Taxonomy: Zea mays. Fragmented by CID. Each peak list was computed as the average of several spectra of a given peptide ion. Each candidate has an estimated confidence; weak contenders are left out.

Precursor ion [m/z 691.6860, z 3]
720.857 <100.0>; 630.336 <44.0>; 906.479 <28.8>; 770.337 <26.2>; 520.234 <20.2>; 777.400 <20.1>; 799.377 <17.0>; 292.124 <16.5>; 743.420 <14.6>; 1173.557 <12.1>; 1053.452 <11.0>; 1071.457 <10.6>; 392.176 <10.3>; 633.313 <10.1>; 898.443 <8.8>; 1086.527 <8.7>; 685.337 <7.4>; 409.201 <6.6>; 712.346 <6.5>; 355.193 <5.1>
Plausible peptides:
1. DIYQIPGISSTVNMEHIR (fairly confident, 90%)
Modifications: none
Explained intensity: 61%
Bond coverage: 8 of 17
Order not shown by the fragments: D1-Y3, P6-I8, S10-T11, M14-R18
Labelled peaks:
720.857 <100.0> <y13^2>; 630.336 <44.0> <?>; 906.479 <28.8> <?>; 770.337 <26.2> <?>; 520.234 <20.2> <b4>; 777.400 <20.1> <y14^2>; 799.377 <17.0> <y6>; 292.124 <16.5> <int YQ>; 743.420 <14.6> <?>; 1173.557 <12.1> <y10>; 1053.452 <11.0> <?>; 1071.457 <10.6> <?>; 392.176 <10.3> <b3>; 633.313 <10.1> <b5>; 898.443 <8.8> <y7>; 1086.527 <8.7> <y9>; 685.337 <7.4> <y5>; 409.201 <6.6> <?>; 712.346 <6.5> <?>; 355.193 <5.1> <int PGIS>